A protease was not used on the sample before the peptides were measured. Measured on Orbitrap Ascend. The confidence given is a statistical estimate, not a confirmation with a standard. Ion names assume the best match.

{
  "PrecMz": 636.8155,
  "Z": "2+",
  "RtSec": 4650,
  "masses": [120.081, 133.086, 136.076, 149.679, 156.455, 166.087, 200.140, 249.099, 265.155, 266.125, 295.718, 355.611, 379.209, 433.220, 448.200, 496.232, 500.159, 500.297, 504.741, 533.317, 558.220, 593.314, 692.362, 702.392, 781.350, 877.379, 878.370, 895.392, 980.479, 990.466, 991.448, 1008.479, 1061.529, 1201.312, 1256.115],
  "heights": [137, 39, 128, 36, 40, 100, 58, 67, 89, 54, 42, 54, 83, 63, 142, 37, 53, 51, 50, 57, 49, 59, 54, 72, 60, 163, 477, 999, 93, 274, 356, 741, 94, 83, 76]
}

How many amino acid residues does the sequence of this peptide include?
It has 11 residues.

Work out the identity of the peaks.
y1 at 166.087, y2 at 265.155, b2 at 266.125, b3 at 379.209, b7 at 781.350, b8 at 895.392, b8^2 at 448.200, b9 at 1008.479, b9^2 at 504.741, b2-17 at 249.099, b4-17 at 433.220, b8-18 at 877.379, b8-17 at 878.370, b9-18 at 990.466, b9-17 at 991.448, b9-17^2 at 496.232, a9 at 980.479, immonium F at 120.081

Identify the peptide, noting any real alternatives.
QHIATDDNLVF
Assignment confidence: confident, 99%
Other possibilities: none in contention

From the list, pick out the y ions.
y1 and y2.

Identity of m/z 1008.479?
For m/z 1008.479, the assignment is b9: the first 9 residues (QHIATDDNL), charge 1+.